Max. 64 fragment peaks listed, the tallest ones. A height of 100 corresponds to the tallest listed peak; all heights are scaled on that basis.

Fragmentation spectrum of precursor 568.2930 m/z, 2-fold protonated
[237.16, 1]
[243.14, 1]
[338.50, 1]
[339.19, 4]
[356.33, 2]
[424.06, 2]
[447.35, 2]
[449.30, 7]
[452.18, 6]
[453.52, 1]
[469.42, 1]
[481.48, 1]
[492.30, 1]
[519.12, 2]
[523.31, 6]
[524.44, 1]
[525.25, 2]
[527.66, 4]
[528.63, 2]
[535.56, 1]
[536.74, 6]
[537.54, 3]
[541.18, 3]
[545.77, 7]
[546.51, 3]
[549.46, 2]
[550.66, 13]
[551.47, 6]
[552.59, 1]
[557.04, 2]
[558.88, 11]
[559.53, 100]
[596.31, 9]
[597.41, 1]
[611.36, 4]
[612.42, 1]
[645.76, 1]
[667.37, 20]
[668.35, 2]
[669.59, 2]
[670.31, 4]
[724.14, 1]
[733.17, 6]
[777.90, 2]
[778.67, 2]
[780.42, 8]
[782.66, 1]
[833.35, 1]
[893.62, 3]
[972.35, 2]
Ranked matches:
1) QNLLAM[Oxidation]SQSK: 99%
Bonds covered: 5 of 9 | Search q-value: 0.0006 | Precursor neutral mass: 1134.571 Da | Residues the ladder does not order: Q1-N2, S7-K10
What each peak is: 339.19 b3-NH3 | 449.30 y4 | 452.18 b4-NH3 | 523.31 b5-NH3 | 524.44 b5-NH3 isotope | 559.53 prec-H2O++ | 596.31 y5 | 597.41 y5 isotope | 667.37 y6 | 668.35 y6 isotope | 670.31 b6-NH3 | 780.42 y7 | 893.62 y8

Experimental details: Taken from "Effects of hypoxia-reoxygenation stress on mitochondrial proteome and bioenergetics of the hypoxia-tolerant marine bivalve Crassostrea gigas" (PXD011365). The specimen is from Magallana gigas. The study asks how hypoxia-reoxygenation stress changes mitochondrial function and the mitochondrial proteome and phosphoproteome of the hypoxia-tolerant Pacific oyster. Gill mitochondria from oysters exposed to normoxia (control), 24 h hypoxia, or hypoxia followed by 1 h reoxygenation were analysed. Total mitochondrial proteome (n=3 per condition) and phosphoprotein-enriched fractions (n=5 per condition) were measured. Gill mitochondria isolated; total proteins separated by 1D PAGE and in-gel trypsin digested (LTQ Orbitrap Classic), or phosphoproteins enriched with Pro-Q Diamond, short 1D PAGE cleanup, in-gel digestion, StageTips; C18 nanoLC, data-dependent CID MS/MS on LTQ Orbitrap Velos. Recorded for this sample: material: gill mitochondria. Proteolysis was carried out with trypsin. The data were collected using CID fragmentation. Low-resolution MS/MS; allow 0.5 m/z on fragment masses.